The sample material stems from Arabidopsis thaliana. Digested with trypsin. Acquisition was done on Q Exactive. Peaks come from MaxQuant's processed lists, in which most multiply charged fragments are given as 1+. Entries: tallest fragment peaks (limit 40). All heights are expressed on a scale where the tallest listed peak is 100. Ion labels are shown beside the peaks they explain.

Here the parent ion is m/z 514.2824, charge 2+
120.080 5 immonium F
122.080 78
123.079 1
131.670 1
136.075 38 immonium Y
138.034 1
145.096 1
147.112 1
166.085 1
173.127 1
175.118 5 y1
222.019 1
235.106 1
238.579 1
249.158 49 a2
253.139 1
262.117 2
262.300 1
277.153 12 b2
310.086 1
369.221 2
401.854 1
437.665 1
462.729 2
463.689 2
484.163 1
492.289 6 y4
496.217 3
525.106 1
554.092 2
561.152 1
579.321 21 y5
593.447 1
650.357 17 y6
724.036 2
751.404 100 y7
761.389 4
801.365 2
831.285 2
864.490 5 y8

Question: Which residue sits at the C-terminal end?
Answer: R, arginine.

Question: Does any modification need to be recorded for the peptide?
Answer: Negative.

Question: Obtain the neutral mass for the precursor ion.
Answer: Applying (m/z − 1.00728) × 2 yields 1026.550 Da.

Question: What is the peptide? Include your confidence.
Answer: YLTASAVFR
Confidence: 0.99
Could also be: none in contention